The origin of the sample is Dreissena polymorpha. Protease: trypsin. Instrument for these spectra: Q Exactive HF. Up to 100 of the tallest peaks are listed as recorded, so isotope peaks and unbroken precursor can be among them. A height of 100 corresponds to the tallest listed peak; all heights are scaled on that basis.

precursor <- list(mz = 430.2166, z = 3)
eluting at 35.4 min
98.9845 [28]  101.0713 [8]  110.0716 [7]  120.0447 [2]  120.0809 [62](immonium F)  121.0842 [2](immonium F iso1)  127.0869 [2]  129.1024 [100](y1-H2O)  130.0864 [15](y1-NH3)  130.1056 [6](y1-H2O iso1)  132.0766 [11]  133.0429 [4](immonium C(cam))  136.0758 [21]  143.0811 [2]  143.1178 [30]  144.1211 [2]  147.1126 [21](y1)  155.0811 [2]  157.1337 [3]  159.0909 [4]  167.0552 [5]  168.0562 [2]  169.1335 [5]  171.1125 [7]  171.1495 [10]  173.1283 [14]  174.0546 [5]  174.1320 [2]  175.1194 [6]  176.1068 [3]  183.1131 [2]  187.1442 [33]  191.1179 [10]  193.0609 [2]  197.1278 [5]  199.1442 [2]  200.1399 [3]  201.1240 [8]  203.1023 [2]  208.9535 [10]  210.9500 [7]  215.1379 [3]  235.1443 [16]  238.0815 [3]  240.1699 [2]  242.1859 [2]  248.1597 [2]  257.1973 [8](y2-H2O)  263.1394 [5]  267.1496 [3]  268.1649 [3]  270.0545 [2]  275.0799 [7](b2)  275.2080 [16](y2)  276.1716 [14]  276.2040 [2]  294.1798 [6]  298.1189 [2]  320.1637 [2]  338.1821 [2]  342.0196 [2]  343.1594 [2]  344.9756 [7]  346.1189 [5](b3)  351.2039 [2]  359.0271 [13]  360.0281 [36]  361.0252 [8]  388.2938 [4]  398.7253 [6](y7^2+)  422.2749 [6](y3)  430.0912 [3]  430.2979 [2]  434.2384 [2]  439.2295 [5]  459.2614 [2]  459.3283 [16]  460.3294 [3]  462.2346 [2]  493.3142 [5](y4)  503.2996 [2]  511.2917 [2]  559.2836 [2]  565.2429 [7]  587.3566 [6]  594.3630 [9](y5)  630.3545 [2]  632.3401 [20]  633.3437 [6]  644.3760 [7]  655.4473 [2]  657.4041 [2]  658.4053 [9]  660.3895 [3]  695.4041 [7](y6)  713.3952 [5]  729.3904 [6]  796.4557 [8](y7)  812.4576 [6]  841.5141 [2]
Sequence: NC(cam)AFTTTAFKK
Confidence: 99%
PTMs: carbamidomethylation on C2 | Matched intensity: 35% | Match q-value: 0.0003 | Measured neutral mass: 1287.628 Da